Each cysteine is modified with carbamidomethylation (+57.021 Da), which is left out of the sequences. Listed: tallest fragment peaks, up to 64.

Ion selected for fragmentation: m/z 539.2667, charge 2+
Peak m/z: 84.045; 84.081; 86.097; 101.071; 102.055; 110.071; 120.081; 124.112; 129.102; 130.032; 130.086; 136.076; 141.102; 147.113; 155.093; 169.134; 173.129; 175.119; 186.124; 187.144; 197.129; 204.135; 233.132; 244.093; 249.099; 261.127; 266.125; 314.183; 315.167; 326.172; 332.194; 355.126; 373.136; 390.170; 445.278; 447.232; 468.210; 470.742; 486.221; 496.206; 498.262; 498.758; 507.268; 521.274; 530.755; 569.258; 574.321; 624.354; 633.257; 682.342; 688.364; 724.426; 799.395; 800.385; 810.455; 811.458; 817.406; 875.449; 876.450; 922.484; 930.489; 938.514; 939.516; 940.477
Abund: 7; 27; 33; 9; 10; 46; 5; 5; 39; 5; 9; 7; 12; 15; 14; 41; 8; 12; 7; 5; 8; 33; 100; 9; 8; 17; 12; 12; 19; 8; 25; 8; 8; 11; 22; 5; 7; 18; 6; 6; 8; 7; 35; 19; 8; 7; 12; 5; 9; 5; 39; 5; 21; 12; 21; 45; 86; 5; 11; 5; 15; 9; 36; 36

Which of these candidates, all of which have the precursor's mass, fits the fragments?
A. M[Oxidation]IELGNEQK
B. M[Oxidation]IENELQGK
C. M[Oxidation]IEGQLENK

B (M[Oxidation]IENELQGK).

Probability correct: 99%
Ion assignments: E-H2O immonium (84.045), K-NH3 immonium (84.081), L/I immonium (86.097), Q immonium (101.071), E immonium (102.055), y1-H2O (129.102), y1-NH3 (130.086), y1 (147.113), y2-H2O (186.124), b2-CH4SO (197.129), y2 (204.135), a2 (233.132), int(EN) (244.093), b2 (261.127), y3-H2O (314.183), y3-NH3 (315.167), b3-CH4SO (326.172), y3 (332.194), int(ENE-H2O) (355.126), int(ENE) (373.136), b3 (390.170), y4 (445.278), int(IENE) (486.221), parent-CH4SO^2 (507.268), parent-NH3^2 (530.755), b5-CH4SO (569.258), y5 (574.321), b5 (633.257), b6-CH4SO (682.342), y6 (688.364), y7-H2O (799.395), y7-NH3 (800.385), y7 (817.406), y8 (930.489)